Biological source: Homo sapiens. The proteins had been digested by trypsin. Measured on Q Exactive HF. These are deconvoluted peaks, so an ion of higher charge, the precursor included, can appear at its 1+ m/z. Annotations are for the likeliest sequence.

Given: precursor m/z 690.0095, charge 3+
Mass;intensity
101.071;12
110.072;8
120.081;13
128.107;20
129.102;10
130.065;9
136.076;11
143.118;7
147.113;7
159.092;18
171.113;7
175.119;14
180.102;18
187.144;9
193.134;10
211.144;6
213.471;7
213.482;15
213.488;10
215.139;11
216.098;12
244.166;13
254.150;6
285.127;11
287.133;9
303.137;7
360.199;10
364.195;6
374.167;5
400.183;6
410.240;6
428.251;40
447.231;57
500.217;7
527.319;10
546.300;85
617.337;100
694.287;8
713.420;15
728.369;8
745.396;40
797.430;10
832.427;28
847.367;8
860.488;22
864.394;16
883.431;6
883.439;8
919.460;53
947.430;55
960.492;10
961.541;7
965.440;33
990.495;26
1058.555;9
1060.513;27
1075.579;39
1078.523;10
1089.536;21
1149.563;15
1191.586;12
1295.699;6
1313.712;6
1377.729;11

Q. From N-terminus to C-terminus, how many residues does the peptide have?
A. Length: 20 residues.

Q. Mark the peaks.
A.
175.119: y1 +R
360.199: y3 +NA
447.231: y4 +S
546.300: y5 +V
617.337: y6 +A
745.396: y7 +Q
832.427: y8 +S
919.460: y9 +S
990.495: y10 +A
171.113: b2 +LG
400.183: b4 +ND
694.287: b6 +FM[+15.9949]
864.394: b8 +GI
965.440: b9 +T
1078.523: b10 +L
1149.563: b11 +A
728.369: y7-NH3
364.195: y7-H2O²⁺
883.431: y17-H2O²⁺
847.367: b8-NH3
947.430: b9-H2O
1060.513: b10-H2O
143.118: a2
187.144: IT-CO internal
215.139: IT internal
216.098: SQ internal
287.133: SQA internal
374.167: ASSQ internal
101.071: immonium Q
120.081: immonium F

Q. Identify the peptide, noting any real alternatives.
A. LGNDFM[+15.9949]GITLASSQAVSNAR - confident, 99%

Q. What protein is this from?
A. Glyoxalase domain-containing protein 4 (GLOD4, Q9HC38), residues 97 to 116.

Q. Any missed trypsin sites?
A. None were missed.

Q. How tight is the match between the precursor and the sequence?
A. Theoretical m/z 690.0091; mass error +0.6 ppm.